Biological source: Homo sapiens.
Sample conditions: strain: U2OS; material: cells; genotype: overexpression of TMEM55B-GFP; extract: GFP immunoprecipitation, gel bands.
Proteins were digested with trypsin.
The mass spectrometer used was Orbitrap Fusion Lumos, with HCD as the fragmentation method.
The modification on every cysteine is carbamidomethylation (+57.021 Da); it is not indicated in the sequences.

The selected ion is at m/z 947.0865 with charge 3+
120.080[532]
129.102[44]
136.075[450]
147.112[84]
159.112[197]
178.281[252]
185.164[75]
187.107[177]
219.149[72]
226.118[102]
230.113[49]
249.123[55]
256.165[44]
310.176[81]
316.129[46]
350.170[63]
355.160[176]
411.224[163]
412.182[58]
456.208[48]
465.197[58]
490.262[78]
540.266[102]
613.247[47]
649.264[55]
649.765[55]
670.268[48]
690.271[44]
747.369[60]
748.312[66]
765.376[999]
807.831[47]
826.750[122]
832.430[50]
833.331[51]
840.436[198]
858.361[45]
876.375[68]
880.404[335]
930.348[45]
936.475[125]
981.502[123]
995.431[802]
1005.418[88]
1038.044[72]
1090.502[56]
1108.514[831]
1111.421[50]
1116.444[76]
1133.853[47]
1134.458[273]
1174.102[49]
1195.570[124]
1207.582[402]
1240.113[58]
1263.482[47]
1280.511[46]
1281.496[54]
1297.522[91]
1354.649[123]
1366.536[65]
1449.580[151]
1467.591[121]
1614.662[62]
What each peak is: 147.11 y1; 310.18 y2; 411.22 y3; 540.27 y4; 765.38 y6; 880.40 y7; 995.43 y8; 1108.51 y9; 1207.58 y10; 1354.65 y11; 187.11 b2; 350.17 b3; 465.20 b4; 748.31 b7; 876.38 b8; 1005.42 b9; 1134.46 b10; 1297.52 b11; 129.10 y1-18; 747.37 y6-18; 1090.50 y9-18; 858.36 b8-18; 1116.44 b10-18; 1366.54 b12-18; 1467.59 b13-18; 1614.66 b14-18; 159.11 a2; 226.12 internal PQ; 249.12 internal TF; 355.16 internal PEQ; 412.18 internal GPEQ; 456.21 internal PQET; 613.25 internal PEQEE; 120.08 imm. F; 136.08 imm. Y
Rank 1: SVYDGPEQEEYSTFVIDDPQETYK - 99%
Modifications: none
Elemental formula: C126H179N27O48
Precursor error: -0.7 ppm
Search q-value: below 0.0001
From protein: Ras GTPase-activating protein 3 (RASA3, Q14644)
Protein positions: 755-778
Precursor neutral mass: 2838.238 Da